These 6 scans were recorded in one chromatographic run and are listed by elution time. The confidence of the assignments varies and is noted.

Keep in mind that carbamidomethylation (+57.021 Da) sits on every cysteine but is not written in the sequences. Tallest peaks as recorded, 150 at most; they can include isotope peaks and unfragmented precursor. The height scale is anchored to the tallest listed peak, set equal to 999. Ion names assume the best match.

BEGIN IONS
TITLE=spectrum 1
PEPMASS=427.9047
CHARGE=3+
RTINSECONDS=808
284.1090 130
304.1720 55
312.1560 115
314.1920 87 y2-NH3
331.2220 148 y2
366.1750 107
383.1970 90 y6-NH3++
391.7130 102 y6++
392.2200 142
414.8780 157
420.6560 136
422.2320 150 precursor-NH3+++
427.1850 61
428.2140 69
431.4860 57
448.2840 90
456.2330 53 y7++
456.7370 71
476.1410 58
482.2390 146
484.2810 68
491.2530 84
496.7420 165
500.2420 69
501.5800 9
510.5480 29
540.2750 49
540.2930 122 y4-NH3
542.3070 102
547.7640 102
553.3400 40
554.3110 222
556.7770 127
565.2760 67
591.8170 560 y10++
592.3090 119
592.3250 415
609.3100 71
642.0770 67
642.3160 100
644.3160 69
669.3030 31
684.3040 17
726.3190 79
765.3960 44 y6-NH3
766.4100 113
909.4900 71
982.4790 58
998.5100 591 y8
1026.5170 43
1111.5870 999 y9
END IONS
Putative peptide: VALSEPQPERR
P(correct): 0.85
Close rivals: anything else (confidence 0.15)
Formula: C54H92N18O18
Bonds covered: 6 of 10
Measured neutral mass: 1280.692 Da

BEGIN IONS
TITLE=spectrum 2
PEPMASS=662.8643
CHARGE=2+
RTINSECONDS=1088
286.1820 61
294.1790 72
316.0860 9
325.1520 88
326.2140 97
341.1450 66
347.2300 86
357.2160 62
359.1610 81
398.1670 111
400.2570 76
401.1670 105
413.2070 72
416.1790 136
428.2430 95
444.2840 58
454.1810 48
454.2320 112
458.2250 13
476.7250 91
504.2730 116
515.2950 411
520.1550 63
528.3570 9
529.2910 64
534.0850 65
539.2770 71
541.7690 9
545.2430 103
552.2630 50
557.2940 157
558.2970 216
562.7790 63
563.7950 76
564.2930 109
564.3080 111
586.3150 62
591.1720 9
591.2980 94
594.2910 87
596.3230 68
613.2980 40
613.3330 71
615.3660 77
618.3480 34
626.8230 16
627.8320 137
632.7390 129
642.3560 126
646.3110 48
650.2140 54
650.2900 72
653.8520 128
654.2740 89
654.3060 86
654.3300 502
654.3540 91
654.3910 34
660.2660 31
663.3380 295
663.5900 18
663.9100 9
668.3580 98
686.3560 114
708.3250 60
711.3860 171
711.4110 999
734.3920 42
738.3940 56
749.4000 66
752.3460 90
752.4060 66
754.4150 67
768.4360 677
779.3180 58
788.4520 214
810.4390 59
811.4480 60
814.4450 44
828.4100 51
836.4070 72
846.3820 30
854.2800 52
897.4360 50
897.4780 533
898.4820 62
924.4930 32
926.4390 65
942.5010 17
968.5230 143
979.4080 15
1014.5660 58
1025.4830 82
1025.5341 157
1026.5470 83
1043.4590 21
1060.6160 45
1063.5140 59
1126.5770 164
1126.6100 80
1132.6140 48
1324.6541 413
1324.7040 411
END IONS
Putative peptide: no reliable match
Measured neutral mass: 1323.714 Da

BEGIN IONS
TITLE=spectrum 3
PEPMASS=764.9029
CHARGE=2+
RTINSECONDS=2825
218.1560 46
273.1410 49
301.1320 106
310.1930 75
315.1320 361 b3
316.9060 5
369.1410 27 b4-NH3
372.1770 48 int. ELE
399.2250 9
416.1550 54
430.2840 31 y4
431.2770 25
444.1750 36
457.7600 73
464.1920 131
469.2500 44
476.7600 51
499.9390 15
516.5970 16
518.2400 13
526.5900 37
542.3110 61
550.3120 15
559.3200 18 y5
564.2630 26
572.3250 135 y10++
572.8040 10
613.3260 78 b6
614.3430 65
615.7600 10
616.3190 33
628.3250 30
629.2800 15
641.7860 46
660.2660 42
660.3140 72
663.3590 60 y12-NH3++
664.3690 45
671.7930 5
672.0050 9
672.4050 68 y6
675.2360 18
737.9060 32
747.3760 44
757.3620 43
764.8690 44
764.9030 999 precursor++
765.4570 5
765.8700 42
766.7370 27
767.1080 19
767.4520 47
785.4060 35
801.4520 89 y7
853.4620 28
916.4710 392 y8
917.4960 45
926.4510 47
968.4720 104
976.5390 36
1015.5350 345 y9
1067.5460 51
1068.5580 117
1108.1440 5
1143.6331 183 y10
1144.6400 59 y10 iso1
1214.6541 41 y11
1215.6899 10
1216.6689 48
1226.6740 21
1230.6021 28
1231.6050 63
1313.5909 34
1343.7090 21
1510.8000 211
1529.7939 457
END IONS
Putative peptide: DAQAKVDELEAALR
P(correct): 0.99
Formula: C64H109N19O24
Bonds covered: 8 of 13
Measured neutral mass: 1527.791 Da

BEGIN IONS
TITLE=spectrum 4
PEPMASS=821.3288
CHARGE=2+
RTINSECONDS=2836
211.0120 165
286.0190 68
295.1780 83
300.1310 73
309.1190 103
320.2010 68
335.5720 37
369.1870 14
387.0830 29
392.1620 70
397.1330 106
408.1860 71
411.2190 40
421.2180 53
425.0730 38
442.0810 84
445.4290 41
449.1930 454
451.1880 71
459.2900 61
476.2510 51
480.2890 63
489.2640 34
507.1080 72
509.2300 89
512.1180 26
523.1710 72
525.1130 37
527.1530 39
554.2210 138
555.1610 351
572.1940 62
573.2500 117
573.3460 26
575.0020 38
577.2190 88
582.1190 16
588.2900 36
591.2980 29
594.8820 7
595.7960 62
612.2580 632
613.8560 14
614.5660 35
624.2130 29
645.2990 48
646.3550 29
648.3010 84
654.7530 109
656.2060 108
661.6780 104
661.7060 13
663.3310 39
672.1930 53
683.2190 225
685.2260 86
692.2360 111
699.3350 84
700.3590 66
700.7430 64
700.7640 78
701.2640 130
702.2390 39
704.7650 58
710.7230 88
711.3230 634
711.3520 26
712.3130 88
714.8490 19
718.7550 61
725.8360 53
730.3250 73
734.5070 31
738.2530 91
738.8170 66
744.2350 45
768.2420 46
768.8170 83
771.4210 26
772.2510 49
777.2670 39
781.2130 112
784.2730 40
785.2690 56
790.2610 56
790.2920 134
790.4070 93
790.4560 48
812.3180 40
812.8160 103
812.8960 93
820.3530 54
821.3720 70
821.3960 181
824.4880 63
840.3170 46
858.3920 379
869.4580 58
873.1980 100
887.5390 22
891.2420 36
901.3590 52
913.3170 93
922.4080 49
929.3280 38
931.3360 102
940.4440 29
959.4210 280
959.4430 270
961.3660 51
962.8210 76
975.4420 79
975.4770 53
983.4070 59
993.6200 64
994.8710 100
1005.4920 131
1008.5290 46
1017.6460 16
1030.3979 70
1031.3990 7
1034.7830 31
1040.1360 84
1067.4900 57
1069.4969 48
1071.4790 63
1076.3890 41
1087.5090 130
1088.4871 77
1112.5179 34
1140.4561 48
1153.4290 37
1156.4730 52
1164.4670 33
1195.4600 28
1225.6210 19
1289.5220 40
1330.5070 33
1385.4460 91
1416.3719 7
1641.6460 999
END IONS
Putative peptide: no reliable match
Measured neutral mass: 1640.643 Da

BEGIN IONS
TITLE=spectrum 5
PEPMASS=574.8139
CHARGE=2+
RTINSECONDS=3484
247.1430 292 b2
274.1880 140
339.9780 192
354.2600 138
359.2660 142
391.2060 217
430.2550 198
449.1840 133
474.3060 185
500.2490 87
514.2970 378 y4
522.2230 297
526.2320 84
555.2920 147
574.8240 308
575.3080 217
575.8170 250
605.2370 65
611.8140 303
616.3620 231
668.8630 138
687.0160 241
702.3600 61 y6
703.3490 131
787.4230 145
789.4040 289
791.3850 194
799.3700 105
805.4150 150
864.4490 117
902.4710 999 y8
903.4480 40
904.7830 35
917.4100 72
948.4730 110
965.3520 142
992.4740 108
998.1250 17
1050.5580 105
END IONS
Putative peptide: VFLSGMPELR
P(correct): 0.85
Close rivals: anything else (confidence 0.15)
Formula: C52H85N13O14S
Bonds covered: 3 of 9
Measured neutral mass: 1147.613 Da

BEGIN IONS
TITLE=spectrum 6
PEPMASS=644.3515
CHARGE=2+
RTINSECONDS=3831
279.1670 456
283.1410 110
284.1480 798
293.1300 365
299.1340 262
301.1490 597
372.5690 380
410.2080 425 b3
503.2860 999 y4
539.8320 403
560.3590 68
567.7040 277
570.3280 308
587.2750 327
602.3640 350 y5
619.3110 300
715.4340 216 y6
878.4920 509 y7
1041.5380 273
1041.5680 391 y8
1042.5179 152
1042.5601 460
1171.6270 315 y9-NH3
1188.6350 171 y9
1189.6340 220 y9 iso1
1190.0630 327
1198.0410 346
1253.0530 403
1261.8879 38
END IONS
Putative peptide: VFYYLVQDLK
P(correct): 0.95
Formula: C64H94N12O16
Bonds covered: 6 of 9
Measured neutral mass: 1286.688 Da

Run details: The proteins were cleaved with trypsin. Data acquired on Q Exactive.